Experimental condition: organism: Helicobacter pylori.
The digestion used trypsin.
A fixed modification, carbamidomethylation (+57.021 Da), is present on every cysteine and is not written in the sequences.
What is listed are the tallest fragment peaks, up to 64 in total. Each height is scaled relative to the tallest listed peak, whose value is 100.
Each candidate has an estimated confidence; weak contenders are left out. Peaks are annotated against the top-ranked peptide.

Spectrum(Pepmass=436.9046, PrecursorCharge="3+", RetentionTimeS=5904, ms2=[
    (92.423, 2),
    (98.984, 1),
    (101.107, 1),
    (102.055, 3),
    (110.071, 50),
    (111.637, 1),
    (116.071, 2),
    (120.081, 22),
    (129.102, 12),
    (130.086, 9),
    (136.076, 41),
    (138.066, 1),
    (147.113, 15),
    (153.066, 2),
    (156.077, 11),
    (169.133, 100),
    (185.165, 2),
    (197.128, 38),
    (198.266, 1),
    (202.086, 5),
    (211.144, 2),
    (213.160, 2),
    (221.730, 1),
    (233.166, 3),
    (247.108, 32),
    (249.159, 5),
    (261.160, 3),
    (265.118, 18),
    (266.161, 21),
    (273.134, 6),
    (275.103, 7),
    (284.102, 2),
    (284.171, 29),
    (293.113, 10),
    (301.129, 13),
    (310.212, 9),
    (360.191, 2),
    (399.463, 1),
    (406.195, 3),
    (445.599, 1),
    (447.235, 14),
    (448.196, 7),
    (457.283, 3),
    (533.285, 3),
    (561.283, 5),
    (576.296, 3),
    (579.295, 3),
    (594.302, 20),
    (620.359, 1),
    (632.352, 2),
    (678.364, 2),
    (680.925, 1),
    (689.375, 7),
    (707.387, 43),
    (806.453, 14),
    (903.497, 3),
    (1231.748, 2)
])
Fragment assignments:
| m/z | ion |
|---|---|
| 147.113 | y1 |
| 284.171 | y2 |
| 447.235 | y3 |
| 594.302 | y4 |
| 707.387 | y5 |
| 806.453 | y6 |
| 903.497 | y7 |
| 293.113 | b2 |
| 406.195 | b3 |
| 129.102 | y1-H2O |
| 130.086 | y1-NH3 |
| 266.161 | y2-H2O |
| 576.296 | y4-H2O |
| 275.103 | b2-H2O |
| 102.055 | a1 |
| 265.118 | a2 |
| 169.133 | int. PV-CO |
| 185.165 | int. VL-CO |
| 197.128 | int. PV |
| 211.144 | int. IP |
| 213.160 | int. VL |
| 233.166 | int. LF-CO |
| 261.160 | int. LF |
| 273.134 | int. YH-CO |
| 301.129 | int. YH |
| 310.212 | int. IPV |
| 448.196 | int. FYH |
| 457.283 | int. PVLF |
| 561.283 | int. LFYH |
| 101.107 | immonium K |
| 110.071 | immonium H |
| 120.081 | immonium F |
| 136.076 | immonium Y |
Putative IDs:
1) EYIPVLFYHK: 0.99
Error: +0.4 ppm; Backbone bonds with an ion: 8 of 9; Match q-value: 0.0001; Species: Helicobacter pylori; Precursor neutral mass: 1307.692 Da; Residues whose order the peaks leave open: E1-Y2